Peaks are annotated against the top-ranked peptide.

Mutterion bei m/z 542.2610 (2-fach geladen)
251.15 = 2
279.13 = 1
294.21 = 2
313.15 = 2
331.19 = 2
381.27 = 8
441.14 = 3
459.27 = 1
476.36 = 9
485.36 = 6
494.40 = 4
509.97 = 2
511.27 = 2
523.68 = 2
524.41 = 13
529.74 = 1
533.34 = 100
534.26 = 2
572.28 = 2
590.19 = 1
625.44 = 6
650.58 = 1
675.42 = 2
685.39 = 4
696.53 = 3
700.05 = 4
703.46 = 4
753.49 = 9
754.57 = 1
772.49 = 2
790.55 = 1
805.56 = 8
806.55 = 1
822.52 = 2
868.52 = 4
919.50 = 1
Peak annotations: 294.21 = y2; 381.27 = y3; 494.40 = y4; 625.44 = y5; 696.53 = y6; 753.49 = y7; 868.52 = y8; 485.36 = y9²⁺; 459.27 = b6; 703.46 = b8; 313.15 = b4-H2O; 441.14 = b6-H2O; 685.39 = b8-H2O; 476.36 = y4-H2O or y9-H2O²⁺; 533.34 = precursor-H2O²⁺; 754.57 = y7+i
Match: GGTDGAMLSFK (high)
Mods: none; Elemental formula: C46H74N12O16S; Matched intensity: 76%; Bond coverage: 8 of 10; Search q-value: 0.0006; Protein match: Peptidase T (pepT, A0A1M5WM94); Residues: 692-702; Species: Butyrivibrio fibrisolvens; Measured neutral mass: 1082.507 Da

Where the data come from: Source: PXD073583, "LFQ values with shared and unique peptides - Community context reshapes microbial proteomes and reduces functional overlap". Synthetic consortia of gut-derived bacteria were grown as single cultures, pairwise cultures and four-member communities in YCFA medium with wheat straw fiber or fructose as the carbon source. Proteomes of cell pellets and supernatants were profiled to test how community partners, versus carbon source, shape each species' protein abundance and functional overlap. Conditions of this sample: medium: YCFA medium. For digestion, trypsin was used. These are CID spectra. Expect fragment mass errors of up to 0.5 m/z.